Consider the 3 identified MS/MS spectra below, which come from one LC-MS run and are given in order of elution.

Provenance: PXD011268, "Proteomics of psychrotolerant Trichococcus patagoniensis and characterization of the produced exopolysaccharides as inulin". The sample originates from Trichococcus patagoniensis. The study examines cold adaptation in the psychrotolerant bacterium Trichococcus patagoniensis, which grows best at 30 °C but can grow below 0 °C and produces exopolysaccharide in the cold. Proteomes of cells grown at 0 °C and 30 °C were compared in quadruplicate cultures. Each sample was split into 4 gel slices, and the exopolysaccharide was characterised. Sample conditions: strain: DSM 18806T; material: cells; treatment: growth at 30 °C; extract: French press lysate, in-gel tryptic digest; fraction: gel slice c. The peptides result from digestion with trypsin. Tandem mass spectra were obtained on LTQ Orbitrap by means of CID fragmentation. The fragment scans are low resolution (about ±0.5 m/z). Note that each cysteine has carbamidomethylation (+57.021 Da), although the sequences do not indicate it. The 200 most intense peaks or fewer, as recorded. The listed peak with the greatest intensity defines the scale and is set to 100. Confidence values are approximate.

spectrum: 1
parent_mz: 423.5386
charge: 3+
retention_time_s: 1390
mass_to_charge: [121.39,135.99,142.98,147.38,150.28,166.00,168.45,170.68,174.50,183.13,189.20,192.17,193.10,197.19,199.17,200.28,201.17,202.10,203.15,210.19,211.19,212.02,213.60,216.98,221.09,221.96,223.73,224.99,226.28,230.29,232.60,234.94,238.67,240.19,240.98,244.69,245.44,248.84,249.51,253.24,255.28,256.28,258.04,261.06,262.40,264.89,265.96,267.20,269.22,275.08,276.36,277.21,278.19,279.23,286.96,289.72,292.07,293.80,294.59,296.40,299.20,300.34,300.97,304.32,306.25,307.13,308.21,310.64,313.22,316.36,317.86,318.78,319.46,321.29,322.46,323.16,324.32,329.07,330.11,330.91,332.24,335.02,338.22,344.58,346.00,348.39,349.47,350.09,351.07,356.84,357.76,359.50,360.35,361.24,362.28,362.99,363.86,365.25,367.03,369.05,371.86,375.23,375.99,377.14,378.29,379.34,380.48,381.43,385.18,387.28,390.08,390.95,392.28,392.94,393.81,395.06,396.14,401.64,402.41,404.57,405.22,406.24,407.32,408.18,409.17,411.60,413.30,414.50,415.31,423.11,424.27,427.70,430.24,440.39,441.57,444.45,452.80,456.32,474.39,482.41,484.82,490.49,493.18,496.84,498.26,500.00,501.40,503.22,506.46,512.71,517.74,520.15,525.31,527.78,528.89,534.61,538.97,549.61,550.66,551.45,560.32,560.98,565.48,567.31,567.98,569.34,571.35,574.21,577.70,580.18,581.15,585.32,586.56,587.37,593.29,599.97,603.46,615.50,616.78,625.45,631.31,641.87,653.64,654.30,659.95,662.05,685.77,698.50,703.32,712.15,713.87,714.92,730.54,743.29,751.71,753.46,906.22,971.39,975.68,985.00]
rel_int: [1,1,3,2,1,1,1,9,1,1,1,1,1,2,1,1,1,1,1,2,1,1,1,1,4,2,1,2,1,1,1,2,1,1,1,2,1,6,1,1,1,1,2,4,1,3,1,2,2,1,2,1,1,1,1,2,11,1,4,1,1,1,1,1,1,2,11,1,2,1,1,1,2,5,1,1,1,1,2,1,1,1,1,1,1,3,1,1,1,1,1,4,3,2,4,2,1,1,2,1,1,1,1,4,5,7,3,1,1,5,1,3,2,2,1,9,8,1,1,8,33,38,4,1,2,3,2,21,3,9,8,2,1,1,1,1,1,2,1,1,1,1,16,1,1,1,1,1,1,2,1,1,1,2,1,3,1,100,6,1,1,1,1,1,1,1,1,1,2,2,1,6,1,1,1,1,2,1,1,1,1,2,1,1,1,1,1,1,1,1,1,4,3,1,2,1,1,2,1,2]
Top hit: GILEDYDRCK
ID confidence: very high
Other contenders: none
Calculated mass: 1267.5867 Da
Mass error: +5.7 ppm
Explained intensity: 25%
Observed mass: 1267.594 Da
Residues whose order the peaks leave open: Y6-K10
Ions assigned:
m/z 549.61: y8++
m/z 493.18: y7++
m/z 395.06: b7-H2O++ or b4-H2O
m/z 404.57: y9+++
m/z 264.89: b5++
m/z 413.30: b4

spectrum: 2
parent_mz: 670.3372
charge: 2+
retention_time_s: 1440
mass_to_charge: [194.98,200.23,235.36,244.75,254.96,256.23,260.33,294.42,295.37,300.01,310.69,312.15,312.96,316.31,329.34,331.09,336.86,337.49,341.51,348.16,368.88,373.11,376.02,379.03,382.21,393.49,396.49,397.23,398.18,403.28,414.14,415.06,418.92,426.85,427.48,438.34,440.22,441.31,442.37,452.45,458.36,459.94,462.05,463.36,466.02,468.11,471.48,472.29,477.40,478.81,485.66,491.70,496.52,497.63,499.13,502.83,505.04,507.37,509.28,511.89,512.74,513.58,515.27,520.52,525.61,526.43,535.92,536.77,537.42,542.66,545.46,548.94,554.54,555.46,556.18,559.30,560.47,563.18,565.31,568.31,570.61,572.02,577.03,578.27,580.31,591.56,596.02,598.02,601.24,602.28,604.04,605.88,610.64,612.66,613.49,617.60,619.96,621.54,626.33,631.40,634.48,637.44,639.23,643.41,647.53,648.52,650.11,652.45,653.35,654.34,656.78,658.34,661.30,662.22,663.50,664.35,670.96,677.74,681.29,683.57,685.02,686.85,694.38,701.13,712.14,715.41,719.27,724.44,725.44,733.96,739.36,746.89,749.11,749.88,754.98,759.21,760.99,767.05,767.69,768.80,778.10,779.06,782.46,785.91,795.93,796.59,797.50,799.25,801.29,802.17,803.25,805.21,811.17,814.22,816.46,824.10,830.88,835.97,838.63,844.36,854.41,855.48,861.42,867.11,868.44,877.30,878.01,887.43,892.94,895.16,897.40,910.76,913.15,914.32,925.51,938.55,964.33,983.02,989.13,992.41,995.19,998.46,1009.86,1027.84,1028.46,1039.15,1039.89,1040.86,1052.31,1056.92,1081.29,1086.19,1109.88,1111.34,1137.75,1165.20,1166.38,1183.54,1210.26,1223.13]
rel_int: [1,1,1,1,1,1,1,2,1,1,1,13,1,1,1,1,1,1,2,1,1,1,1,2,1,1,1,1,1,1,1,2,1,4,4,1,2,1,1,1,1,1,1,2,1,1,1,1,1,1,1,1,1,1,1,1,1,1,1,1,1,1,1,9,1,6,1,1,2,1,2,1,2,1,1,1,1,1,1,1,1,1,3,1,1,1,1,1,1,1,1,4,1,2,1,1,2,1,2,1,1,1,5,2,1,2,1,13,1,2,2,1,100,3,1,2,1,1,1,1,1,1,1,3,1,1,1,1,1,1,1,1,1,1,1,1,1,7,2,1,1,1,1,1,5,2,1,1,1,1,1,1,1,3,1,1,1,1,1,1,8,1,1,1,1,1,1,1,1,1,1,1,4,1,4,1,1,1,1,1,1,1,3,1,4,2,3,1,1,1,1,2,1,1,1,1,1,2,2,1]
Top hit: EGIDASQLVDHR
ID confidence: very high
Other contenders: none
Calculated mass: 1338.6528 Da
Mass error: +5.3 ppm
Explained intensity: 45%
Observed mass: 1338.660 Da
Residues whose order the peaks leave open: G2-I3, S6-Q7, V9-D10, H11-R12
Ions assigned:
m/z 661.30: p-H2O++
m/z 312.15: y2
m/z 520.52: y9++
m/z 854.41: y7
m/z 526.43: y4
m/z 639.23: y5
m/z 925.51: y8
m/z 605.88: y11++
m/z 1028.46: b10
m/z 814.22: b8
m/z 701.13: b7
m/z 463.36: y8++
m/z 855.48: y7 isotope

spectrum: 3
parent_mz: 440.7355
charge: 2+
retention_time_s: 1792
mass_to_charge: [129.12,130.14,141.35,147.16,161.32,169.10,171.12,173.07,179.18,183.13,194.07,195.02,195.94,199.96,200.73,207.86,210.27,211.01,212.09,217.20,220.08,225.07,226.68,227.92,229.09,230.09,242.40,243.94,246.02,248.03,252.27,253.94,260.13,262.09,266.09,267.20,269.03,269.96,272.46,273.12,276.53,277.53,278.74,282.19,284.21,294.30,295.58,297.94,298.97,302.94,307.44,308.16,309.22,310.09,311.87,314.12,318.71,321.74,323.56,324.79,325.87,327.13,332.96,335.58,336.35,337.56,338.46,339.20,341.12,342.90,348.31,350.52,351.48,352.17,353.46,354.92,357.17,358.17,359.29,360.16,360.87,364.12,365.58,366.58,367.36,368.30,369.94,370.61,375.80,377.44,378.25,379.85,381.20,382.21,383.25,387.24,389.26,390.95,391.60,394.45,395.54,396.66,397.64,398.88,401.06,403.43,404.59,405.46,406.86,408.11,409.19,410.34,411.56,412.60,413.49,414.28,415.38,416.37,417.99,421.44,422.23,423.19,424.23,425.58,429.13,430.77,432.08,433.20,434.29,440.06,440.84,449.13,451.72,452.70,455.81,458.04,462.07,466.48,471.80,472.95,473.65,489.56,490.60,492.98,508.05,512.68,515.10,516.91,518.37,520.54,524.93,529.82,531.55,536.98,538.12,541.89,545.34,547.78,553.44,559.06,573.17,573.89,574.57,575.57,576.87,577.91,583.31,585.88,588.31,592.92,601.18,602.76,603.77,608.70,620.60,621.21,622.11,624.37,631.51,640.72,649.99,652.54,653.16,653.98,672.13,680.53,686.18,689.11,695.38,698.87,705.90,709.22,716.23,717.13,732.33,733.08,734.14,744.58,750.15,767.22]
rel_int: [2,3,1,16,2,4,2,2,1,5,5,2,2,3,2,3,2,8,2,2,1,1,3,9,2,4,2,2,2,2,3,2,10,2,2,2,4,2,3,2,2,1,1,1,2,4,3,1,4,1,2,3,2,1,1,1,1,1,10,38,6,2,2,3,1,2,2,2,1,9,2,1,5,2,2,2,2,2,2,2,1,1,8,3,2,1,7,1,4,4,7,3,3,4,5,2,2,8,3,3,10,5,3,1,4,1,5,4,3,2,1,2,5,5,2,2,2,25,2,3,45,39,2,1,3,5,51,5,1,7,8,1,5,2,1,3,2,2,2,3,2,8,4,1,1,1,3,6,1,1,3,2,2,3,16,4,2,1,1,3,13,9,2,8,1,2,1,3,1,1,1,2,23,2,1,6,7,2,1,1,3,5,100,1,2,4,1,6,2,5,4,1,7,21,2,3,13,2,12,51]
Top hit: LNDFMLK
ID confidence: very high
Other contenders: none
Calculated mass: 879.4524 Da
Mass error: +4.6 ppm
Explained intensity: 25%
Observed mass: 879.456 Da
Residues whose order the peaks leave open: F4-M5
Ions assigned:
m/z 653.16: y5
m/z 767.22: y6
m/z 717.13: b6-NH3
m/z 538.12: y4
m/z 734.14: b6
m/z 750.15: y6-NH3
m/z 260.13: y2
m/z 342.90: b3
m/z 227.92: b2
m/z 211.01: b2-NH3
m/z 199.96: a2
m/z 653.98: y5 isotope